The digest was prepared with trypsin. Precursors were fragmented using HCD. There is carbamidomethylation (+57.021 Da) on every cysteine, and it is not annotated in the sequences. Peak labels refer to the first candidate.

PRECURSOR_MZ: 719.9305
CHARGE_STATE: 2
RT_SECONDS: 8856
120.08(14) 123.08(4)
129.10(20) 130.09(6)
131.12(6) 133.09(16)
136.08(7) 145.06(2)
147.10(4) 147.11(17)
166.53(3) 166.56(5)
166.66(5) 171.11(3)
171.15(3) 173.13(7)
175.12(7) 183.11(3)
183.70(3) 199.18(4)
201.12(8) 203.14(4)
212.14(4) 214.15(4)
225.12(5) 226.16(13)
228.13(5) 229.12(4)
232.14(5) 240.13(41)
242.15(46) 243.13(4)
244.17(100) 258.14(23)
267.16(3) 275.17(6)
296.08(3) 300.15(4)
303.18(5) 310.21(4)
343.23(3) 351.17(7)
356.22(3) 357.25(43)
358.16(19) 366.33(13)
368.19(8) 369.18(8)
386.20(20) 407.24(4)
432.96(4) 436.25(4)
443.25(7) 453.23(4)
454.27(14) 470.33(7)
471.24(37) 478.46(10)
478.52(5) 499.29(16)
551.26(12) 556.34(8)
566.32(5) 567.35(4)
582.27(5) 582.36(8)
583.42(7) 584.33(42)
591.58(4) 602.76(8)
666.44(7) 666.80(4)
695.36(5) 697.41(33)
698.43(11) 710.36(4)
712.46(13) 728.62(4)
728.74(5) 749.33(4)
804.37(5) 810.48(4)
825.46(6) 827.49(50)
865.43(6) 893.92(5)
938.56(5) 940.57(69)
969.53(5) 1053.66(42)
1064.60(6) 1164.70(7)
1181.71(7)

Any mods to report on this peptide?
The answer is yes: deamidation on Q8.

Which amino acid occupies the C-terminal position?
The residue is lysine (K).

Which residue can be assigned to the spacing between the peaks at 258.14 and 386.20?
gap=128.06; residue=glutamine (Q); residue mass=128.06

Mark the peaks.
129.10: y1-H2O
130.09: y1-NH3
145.06: b2
147.11: y1
173.13: int. SL-CO
183.11: int. SL-H2O
201.12: int. SL
214.15: int. LQ-CO
226.16: y2-H2O
229.12: int. LD
240.13: b3-H2O
242.15: int. LQ
243.13: int. Q(+0.98)L
244.17: y2
258.14: b3
357.25: y3
358.16: int. LDQ(+0.98)
368.19: b4-H2O
369.18: b4-NH3
386.20: b4
470.33: y4
471.24: int. ILDQ(+0.98)
499.29: b5
582.36: y10-H2O^2+
583.42: y5
710.36: b7-NH3
712.46: y6
827.49: y7
940.57: y8
969.53: b9
1053.66: y9
1064.60: b10-H2O
1181.71: y10

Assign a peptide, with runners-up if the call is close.
GSLQILDQ(+0.98)LLLPK - 99%

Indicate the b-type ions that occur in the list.
b2, b3, b4, b5 and b9.

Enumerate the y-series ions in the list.
y1, y2, y3, y4, y5, y6, y7, y8, y9 and y10.

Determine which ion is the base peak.
The peak at m/z 244.17 is the ion y2, which here means the last 2 residues (PK), charge 1+.